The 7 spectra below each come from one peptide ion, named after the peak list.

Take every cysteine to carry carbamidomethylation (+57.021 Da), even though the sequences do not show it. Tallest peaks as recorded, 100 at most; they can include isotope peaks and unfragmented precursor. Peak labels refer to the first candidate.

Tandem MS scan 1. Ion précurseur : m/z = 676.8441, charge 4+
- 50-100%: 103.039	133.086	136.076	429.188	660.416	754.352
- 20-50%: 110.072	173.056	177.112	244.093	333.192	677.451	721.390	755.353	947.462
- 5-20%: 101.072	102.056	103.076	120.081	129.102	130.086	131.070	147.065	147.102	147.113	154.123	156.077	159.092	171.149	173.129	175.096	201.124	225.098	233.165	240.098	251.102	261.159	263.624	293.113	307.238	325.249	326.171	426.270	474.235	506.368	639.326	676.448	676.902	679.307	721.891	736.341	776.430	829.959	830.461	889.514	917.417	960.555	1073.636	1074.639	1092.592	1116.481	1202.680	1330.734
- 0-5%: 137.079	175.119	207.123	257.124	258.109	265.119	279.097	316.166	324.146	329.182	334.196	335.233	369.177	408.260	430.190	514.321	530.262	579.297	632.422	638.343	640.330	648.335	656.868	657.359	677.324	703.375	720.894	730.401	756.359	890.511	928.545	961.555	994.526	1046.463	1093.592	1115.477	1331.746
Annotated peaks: y1 +K (147.113), y2 +W (333.192), y5 +DTV (648.335), y6 +K (776.430), y7 +L (889.514), y8 +A (960.555), y9 +L (1073.636), y10 +E (1202.680), y11 +Q (1330.734), y14^2+ +SLQ (829.959), b2 +HS (225.098), b4 +FG (429.188), b5^2+ +P (263.624), b6 +L (639.326), b7 +D (754.352), b8 +Y (917.417), b9 +E (1046.463), y1-18 (129.102), y1-17 (130.086), y2-17 (316.166), y11-18^2+ (656.868), y11-17^2+ (657.359), y12-18^2+ (720.894), y12-17^2+ (721.390), b7-18 (736.341), b10-18 (1115.477), b12-17^2+ (679.307), int SL-28 (173.129), int SL (201.124), int QE-18 (240.098), int DY-28 (251.102), int QQ (257.124), int QE (258.109), int YE-28 (265.119), int DY (279.097), int YE (293.113), int PLD (326.171), int SLQ (329.182), immonium Q (101.072), immonium E (102.056), immonium H (110.072), immonium F (120.081), immonium Y (136.076), immonium W (159.092), immonium Y 13C (137.079), y2 13C (334.196), b4 13C (430.190), b6 13C (640.330), y12-17^2+ 13C (721.891), b7 13C (755.353), b7 13C2 (756.359), y14^2+ 13C (830.461), y7 13C (890.511), y8 13C (961.555), y9 13C (1074.639), y11 13C (1331.746)
Potential peptides:
1. HSFGPLDYESLQQELALKDTVWK, probability 0.99
PTMs: none
Molecular formula: C124H186N30O38
Protein's organism: Mus musculus
Stretches of unproven order: H1-S2, F3-G4, S10-Q12, D19-V21

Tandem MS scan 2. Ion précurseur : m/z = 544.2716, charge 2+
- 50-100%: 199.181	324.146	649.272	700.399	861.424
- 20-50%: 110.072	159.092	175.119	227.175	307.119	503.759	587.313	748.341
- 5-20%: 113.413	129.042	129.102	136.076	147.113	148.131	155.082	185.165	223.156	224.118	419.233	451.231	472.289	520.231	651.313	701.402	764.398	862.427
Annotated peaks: y1 +R (175.119), y5 (651.313), y6 +I (764.398), y7^2+ +H (451.231), b2 +WH (324.146), y4-64 (472.289), y5-64 (587.313), y6-64 (700.399), y7-64^2+ (419.233), immonium H (110.072), immonium W (159.092), y6-64 13C (701.402)
Potential peptides:
1. WHIDTIM[Oxidation]R, probability 0.99
PTMs: oxidation on M7
Molecular formula: C48H74N14O13S
Protein's organism: Mus musculus
Stretches of unproven order: D4-M7

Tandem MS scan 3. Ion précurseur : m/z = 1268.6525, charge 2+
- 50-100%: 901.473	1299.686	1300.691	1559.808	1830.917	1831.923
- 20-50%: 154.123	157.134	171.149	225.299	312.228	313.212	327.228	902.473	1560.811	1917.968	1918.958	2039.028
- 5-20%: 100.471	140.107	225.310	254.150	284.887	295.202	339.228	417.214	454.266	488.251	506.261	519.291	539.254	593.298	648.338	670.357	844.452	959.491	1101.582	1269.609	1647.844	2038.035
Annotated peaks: y5 (519.291), y6 +E (648.338), y8 +PV (844.452), y9 +G (901.473), y11 +TV (1101.582), y13 +PT (1299.686), y15 +PY (1559.808), y18 +PSS (1830.917), y19 +S (1917.968), y19^2+ (959.491), b5 (506.261), y12-17^2+ (593.298), b3-18 (254.150), b5-18 (488.251), a2 (157.134), y9 13C (902.473), y13 13C (1300.691), y15 13C (1560.811), y18 13C (1831.923), y19 13C (1918.958)
Potential peptides:
1. LASFSLSPSSPYPTTVGPVESSGLR, probability 0.90
PTMs: none
Molecular formula: C113H178N28O38
Protein's organism: Mus musculus
Stretches of unproven order: L1-S5, P8-S10, P11-Y12, P13-T14, T15-V16, P18-V19, S21-R25

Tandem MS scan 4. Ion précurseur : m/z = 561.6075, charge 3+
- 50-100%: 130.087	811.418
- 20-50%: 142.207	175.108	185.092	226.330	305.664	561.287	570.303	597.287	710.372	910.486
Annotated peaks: y5 (597.287), y6 +L (710.372), y7 +T (811.418), y8 +V (910.486), y10^2+ +TQ (570.303), b2-18 (185.092), a2 (175.108)
Potential peptides:
1. TTDPETQVTLHNNGR, probability 0.90
PTMs: none
Molecular formula: C68H111N23O27
Protein's organism: Mus musculus
Stretches of unproven order: T1-E5, T6-Q7, H11-R15

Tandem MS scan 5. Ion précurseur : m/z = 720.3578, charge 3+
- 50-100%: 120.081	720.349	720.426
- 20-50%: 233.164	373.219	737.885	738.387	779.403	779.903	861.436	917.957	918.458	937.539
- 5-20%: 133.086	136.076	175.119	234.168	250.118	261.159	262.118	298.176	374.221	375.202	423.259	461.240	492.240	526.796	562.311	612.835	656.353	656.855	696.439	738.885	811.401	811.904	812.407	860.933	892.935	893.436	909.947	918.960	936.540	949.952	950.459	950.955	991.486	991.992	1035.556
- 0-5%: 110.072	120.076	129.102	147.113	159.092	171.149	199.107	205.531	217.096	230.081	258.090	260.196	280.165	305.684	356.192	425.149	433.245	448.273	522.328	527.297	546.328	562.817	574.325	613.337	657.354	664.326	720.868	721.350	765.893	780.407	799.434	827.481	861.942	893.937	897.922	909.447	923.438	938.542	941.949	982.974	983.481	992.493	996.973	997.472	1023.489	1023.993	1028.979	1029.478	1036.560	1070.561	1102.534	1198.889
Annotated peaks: y1 +R (175.119), y3 +PT (373.219), y7 (799.434), y9^2+ +PR (526.796), y10^2+ +A (562.311), y11^2+ +T (612.835), y12^2+ +S (656.353), y13^2+ +Y (737.885), y14^2+ +M[Oxidation] (811.401), y15^2+ +Y (892.935), y16^2+ +N (949.952), y17^2+ +F (1023.489), b2 +LF (261.159), b3 +N (375.202), y3-17 (356.192), y9-17 (1035.556), y14-64^2+ (779.403), y15-64^2+ (860.933), y16-64^2+ (917.957), y17-64^2+ (991.486), a2 (233.164), int PT (199.107), int FN (262.118), int PSL-18 (280.165), int PSL (298.176), int NYM[Oxidation] (425.149), immonium F (120.081), immonium Y (136.076), a2 13C (234.168), y3 13C (374.221), y9^2+ 13C (527.297), y10^2+ 13C (562.817), y11^2+ 13C (613.337), y12^2+ 13C (656.855), y12^2+ 13C2 (657.354), y13^2+ 13C (738.387), y13^2+ 13C2 (738.885), y14-64^2+ 13C (779.903), y14-64^2+ 13C2 (780.407), y14^2+ 13C (811.904), y14^2+ 13C2 (812.407), y15-64^2+ 13C (861.436), y15-64^2+ 13C2 (861.942), y15^2+ 13C (893.436), y15^2+ 13C2 (893.937), y16-64^2+ 13C (918.458), y16-64^2+ 13C2 (918.960), y16^2+ 13C (950.459), y16^2+ 13C2 (950.955), y17-64^2+ 13C (991.992), y17-64^2+ 13C2 (992.493), y17^2+ 13C (1023.993), y9-17 13C (1036.560)
Potential peptides:
1. LFNYM[Oxidation]YSTAPRPSLEPTR, probability 0.99
PTMs: oxidation on M5
Molecular formula: C97H147N25O29S
Protein's organism: Mus musculus
Stretches of unproven order: P10-R11, P12-E15, P16-T17

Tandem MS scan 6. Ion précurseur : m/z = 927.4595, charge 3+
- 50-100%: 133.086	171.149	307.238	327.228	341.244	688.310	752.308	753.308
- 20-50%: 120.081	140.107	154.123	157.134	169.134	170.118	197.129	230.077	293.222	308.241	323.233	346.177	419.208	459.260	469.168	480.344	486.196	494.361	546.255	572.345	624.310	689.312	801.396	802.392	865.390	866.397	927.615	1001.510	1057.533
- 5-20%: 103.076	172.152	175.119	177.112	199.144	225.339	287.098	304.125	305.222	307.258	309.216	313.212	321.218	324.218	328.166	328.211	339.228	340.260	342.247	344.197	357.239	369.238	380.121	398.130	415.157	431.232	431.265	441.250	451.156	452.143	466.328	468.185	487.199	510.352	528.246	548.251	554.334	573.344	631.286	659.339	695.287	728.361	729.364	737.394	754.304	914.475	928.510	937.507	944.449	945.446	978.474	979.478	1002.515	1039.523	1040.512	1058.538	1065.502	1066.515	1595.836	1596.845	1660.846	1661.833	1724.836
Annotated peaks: y1 +R (175.119), y3 +PM[Oxidation] (419.208), y4 +E (548.251), y5 +M[Oxidation] (695.287), y6 +G (752.308), y7 +L (865.390), y8 +I (978.474), y9 +S (1065.502), b2 +DN (230.077), b3 +G (287.098), b4 +Q (415.157), b5 +A (486.196), b9 (944.449), b10 +I (1057.533), y5-64 (631.286), y6-64 (688.310), y7-64 (801.396), y8-64 (914.475), y9-64 (1001.510), b4-17 (398.130), b5-18 (468.185), b5-17 (469.168), b10-18 (1039.523), b10-17 (1040.512), int PFT-18 (328.166), int PVF (344.197), int PFT (346.177), int PVFS (431.232), int PFTI (459.260), int PVFSD (546.255), int PFTII (572.345), int PVFSDL (659.339), immonium F (120.081), b5 13C (487.199), int PFTII 13C (573.344), y6-64 13C (689.312), y6 13C (753.308), y7 13C (866.397), b9 13C (945.446), y8 13C (979.478), y9-64 13C (1002.515), b10 13C (1058.538)
Potential peptides:
1. DNGQAPFTIIPVFSDLSILGM[Oxidation]EPM[Oxidation]R, probability 0.99
PTMs: oxidation on M21 and oxidation on M24
Molecular formula: C123H194N30O39S2
Protein's organism: Mus musculus
Stretches of unproven order: D1-N2, P6-I9, P11-L16, P23-M24

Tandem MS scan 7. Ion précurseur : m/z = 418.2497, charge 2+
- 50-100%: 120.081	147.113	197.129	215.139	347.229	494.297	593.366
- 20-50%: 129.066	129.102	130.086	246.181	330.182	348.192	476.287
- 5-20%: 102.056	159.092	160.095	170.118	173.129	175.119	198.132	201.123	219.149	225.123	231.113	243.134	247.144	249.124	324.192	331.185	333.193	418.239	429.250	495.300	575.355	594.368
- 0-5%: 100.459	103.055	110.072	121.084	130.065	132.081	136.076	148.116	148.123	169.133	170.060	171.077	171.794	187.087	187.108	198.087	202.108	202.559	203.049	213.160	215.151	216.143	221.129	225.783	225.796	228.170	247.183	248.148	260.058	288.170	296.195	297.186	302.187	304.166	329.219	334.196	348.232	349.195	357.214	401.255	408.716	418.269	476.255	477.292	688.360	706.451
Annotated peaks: y1 +K (147.113), y2 +V (246.181), y3 +T (347.229), y4 +F (494.297), y5 +V (593.366), y5^2+ (297.186), y6 +I (706.451), b2 +EI (243.134), y1-18 (129.102), y1-17 (130.086), y2-18 (228.170), y3-18 (329.219), y4-18 (476.287), y5-18 (575.355), b2-18 (225.123), b3-18 (324.192), a1 (102.056), a2 (215.139), int TV-28 (173.129), int TV (201.123), int IV (213.160), int VF-28 (219.149), int FT-28 (221.129), int FT-18 (231.113), int VF (247.144), int FT (249.124), int VFT-18 (330.182), int VFT (348.192), immonium F (120.081), immonium F 13C (121.084), y1 13C (148.116), a2 13C (216.143), y2 13C (247.183), int VF 13C (248.148), int VFT-18 13C (331.185), y3 13C (348.232), int VFT 13C (349.195), y4-18 13C (477.292), y4 13C (495.300), y5 13C (594.368)
Potential peptides:
1. EIVFTVK, probability 0.99
PTMs: none
Molecular formula: C40H66N8O11
Protein's organism: Mus musculus
Stretches of unproven order: none

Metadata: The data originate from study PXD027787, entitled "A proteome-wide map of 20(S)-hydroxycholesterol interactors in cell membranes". The analysed material came from Mus musculus. A biotinylated, photoreactive chemoproteomics probe mimicking the osteogenic oxysterol 20(S)-hydroxycholesterol was used to map its protein interactors in membranes of living mouse fibroblasts. Probe pulldowns with competition by 20(S)-hydroxycholesterol and related sterols were quantified by TMT multiplexing or label-free analysis. Biotinylated probe pulldowns from NIH3T3 cell lysates; on-bead reduction, alkylation and trypsin digestion; C18 stage-tip desalting; TMT6/TMT10 labelling or label-free; Orbitrap Eclipse with real-time search and Q Exactive HF. The sample: strain: NIH3T3; material: cell lysate; extract: biotinylated 20(S)-hydroxycholesterol probe pulldown. The proteins had been digested by trypsin. Fragment ions were generated by HCD.